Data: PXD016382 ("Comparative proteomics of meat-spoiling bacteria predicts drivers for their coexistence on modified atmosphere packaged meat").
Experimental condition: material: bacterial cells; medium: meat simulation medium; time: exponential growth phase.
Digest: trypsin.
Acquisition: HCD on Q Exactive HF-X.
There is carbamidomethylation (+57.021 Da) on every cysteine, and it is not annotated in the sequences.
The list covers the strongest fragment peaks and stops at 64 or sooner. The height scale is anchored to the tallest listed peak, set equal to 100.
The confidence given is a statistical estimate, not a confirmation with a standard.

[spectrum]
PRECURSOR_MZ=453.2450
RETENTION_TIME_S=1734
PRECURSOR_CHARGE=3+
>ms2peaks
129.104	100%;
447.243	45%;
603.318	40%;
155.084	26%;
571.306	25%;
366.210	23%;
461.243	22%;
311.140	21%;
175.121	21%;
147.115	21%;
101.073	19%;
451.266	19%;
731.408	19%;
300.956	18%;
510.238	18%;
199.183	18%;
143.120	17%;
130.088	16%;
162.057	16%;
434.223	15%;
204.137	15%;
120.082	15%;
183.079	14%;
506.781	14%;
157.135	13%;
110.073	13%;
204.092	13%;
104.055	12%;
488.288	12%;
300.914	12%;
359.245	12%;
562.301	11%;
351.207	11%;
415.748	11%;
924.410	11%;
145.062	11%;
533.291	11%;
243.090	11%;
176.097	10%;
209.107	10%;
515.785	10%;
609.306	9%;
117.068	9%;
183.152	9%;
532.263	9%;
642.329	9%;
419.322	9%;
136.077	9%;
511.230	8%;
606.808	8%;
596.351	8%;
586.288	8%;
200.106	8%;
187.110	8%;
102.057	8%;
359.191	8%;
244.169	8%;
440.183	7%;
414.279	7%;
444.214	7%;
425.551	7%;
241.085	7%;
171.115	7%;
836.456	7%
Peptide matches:
#1 QAQEAVKDEAIR | almost certain, 99%
Mods: none; Elemental formula: C56H96N18O21; Backbone bonds with an ion: 9 of 11; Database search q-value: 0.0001; Measured neutral mass: 1356.713 Da; Order taken from the database: Q1-A2, A10-I11
What each peak is: 175.121 [y1], 359.245 [y3], 488.288 [y4], 603.318 [y5], 731.408 [y6], 366.210 [y6++], 415.748 [y7++], 451.266 [y8++], 515.785 [y9++], 200.106 [b2], 586.288 [y5-NH3], 506.781 [y9-H2O++], 571.306 [y10-NH3++], 183.079 [b2-NH3], 311.140 [b3-NH3], 440.183 [b4-NH3], 510.238 [b5-H2O], 511.230 [b5-NH3], 609.306 [b6-H2O], 101.073 [a1], 447.243 [p-H2O+++], 444.214 [int. KDEA], 102.057 [imm(E)]